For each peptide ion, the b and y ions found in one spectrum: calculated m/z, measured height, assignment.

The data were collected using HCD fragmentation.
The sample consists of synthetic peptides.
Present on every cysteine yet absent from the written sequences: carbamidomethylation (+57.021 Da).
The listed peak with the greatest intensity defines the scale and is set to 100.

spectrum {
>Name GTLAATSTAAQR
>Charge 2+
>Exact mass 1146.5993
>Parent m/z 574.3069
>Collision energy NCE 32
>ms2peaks
876.453(89) <y9>
805.416(94) <y8>
734.379(100) <y7>
703.362(9) <b8>
633.331(50) <y6>
546.299(22) <y5>
445.252(6) <y4>
414.235(12) <b5>
374.215(8) <y3>
343.198(28) <b4>
272.160(66) <b3>
175.119(42) <y1>
159.076(39) <b2>
}

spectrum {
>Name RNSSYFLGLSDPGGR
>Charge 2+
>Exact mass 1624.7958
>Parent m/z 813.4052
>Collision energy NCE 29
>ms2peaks
1469.702(1) <y14>
1451.691(1) <b14>
1394.670(1) <b13>
1268.627(1) <y12>
1240.596(66) <b11>
1181.595(1) <y11>
1125.569(1) <b10>
1038.537(1) <b9>
1018.532(1) <y10>
925.453(1) <b8>
871.463(1) <y9>
868.431(1) <b7>
758.379(1) <y8>
755.347(1) <b6>
386.215(100) <y4>
289.162(1) <y3>
271.151(1) <b2>
175.119(3) <y1>
}

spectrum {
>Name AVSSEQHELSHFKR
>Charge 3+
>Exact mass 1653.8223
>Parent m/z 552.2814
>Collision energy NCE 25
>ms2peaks
1053.559(1) <y8>
916.500(1) <y7>
868.380(1) <b8>
792.400(3) <y13++>
787.457(1) <y6>
742.866(100) <y12++>
740.863(1) <b13++>
739.337(1) <b7>
699.350(10) <y11++>
676.815(1) <b12++>
674.373(1) <y5>
655.834(3) <y10++>
603.281(1) <b11++>
591.312(3) <y9++>
587.341(1) <y4>
534.751(1) <b10++>
527.283(2) <y8++>
458.754(1) <y7++>
450.282(1) <y3>
394.232(1) <y6++>
337.690(1) <y5++>
303.214(1) <y2>
294.174(1) <y4++>
258.145(2) <b3>
175.119(2) <y1>
171.113(13) <b2>
}

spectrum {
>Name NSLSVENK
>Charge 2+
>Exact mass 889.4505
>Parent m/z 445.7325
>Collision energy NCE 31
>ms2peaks
776.415(16) <y7>
689.383(51) <y6>
630.309(25) <b6>
576.299(100) <y5>
489.267(23) <y4>
390.198(17) <y3>
315.166(20) <b3>
261.156(41) <y2>
202.082(28) <b2>
147.113(28) <y1>
}

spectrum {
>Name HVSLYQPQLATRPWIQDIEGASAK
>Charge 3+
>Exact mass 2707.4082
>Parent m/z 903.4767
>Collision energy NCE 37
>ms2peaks
1981.050(7) <y18>
1677.886(3) <b14>
1642.855(3) <y15>
1571.818(3) <y14>
1314.669(4) <y12>
1286.182(1) <y23++>
1236.648(7) <y22++>
1193.132(1) <y21++>
1137.605(2) <b10>
1136.590(2) <y20++>
1055.058(3) <y19++>
1031.537(3) <y10>
1017.531(5) <b17++>
991.029(17) <y18++>
918.453(4) <y9>
878.473(2) <y16++>
839.447(2) <b14++>
825.425(3) <b7>
790.394(6) <y8>
728.373(14) <b6>
675.367(12) <y7>
600.314(11) <b5>
562.283(14) <y6>
437.251(11) <b4>
433.241(29) <y5>
376.219(8) <y4>
324.167(15) <b3>
305.182(30) <y3>
237.135(100) <b2>
218.150(20) <y2>
147.113(19) <y1>
}

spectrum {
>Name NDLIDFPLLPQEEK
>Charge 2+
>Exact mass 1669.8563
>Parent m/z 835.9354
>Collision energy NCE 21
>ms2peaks
1524.758(1) <b13>
1441.794(2) <y12>
1395.715(1) <b12>
1328.710(27) <y11>
1266.673(1) <b11>
1215.626(73) <y10>
1138.614(1) <b10>
1100.599(29) <y9>
1041.562(24) <b9>
953.530(100) <y8>
928.477(6) <b8>
856.477(4) <y7>
815.393(2) <b7>
778.914(1) <y13++>
743.393(12) <y6>
721.401(7) <y12++>
718.341(33) <b6>
664.858(1) <y11++>
630.309(80) <y5>
608.316(1) <y10++>
571.272(22) <b5>
550.803(2) <y9++>
533.257(1) <y4>
477.269(1) <y8++>
456.245(31) <b4>
405.198(2) <y3>
343.161(82) <b3>
276.155(3) <y2>
230.077(16) <b2>
147.113(2) <y1>
}

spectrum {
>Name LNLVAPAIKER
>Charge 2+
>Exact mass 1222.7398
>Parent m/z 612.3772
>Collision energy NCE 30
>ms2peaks
1110.663(1) <y10>
996.620(25) <y9>
883.536(58) <y8>
784.468(99) <y7>
713.430(100) <y6>
616.378(3) <y5>
545.341(1) <y4>
511.324(4) <b5>
442.272(4) <y8++>
440.287(7) <b4>
432.257(4) <y3>
392.737(10) <y7++>
357.219(13) <y6++>
341.218(52) <b3>
304.162(1) <y2>
228.134(86) <b2>
175.119(6) <y1>
}

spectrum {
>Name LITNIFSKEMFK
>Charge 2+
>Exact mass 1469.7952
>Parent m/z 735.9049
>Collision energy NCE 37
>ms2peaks
1244.634(25) <y10>
1143.587(14) <y9>
1029.544(24) <y8>
916.460(100) <y7>
769.391(44) <y6>
554.264(32) <y4>
458.733(15) <y7++>
425.222(39) <y3>
328.223(13) <b3>
294.181(43) <y2>
227.175(68) <b2>
147.113(56) <y1>
}

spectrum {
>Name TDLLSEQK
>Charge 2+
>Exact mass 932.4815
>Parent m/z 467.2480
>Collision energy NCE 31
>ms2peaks
832.441(31) <y7>
717.414(89) <y6>
604.330(95) <y5>
491.246(100) <y4>
443.250(5) <b4>
404.214(7) <y3>
359.211(3) <y6++>
330.166(40) <b3>
275.171(24) <y2>
217.082(99) <b2>
147.113(22) <y1>
}